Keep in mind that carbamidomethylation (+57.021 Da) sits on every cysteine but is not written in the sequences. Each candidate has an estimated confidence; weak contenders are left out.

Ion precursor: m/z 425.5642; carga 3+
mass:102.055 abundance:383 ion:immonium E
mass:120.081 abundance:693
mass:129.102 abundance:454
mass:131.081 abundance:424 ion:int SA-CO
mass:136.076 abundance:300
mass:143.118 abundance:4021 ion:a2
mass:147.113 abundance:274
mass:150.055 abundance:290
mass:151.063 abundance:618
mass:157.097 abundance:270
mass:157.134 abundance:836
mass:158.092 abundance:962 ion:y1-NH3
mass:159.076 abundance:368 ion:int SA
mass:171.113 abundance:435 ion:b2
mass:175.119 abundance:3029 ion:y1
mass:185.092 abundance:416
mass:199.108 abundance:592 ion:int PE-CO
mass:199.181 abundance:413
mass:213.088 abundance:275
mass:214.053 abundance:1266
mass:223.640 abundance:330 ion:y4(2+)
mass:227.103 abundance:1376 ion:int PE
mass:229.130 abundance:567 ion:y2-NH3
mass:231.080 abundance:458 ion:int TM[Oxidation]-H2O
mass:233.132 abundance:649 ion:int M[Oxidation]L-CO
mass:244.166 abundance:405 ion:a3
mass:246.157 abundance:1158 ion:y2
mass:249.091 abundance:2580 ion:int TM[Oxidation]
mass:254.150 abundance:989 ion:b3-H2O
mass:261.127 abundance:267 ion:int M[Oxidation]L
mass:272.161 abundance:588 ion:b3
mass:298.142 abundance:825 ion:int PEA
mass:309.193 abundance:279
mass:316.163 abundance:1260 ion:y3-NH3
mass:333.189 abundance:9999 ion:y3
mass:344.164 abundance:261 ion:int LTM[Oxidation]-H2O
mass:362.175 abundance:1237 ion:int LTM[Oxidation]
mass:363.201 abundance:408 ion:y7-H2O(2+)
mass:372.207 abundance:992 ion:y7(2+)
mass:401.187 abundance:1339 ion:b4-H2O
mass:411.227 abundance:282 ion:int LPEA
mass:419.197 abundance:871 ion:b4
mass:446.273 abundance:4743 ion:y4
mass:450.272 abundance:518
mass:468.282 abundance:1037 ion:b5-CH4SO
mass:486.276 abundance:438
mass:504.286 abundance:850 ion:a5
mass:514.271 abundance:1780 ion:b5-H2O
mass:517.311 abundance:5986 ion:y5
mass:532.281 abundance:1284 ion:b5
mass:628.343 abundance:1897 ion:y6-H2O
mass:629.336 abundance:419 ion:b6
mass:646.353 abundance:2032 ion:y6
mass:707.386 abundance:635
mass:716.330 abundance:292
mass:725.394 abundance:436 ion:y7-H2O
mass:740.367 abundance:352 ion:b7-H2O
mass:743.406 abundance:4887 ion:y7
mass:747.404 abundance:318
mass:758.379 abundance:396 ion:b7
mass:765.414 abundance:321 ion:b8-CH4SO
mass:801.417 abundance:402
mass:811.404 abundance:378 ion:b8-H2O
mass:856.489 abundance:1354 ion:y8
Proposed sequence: GLTM[Oxidation]LPEAISAR
Reliability: secure, 99%
Runners-up: none
Modifications: oxidation on M4
Theoretical neutral mass: 1273.6700 Da
Precursor error: +0.6 ppm
Cleavages seen: 10 of 11
Protein's organism: Pisum sativum
Order taken from the database: G1-L2

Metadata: The sample derives from Lathyrus oleraceus. The sample: material: chloroplast membrane fraction; extract: sucrose gradient membrane fraction, in-gel tryptic digest. Proteins were cut into peptides with trypsin. The mass spectrometer was Orbitrap Eclipse.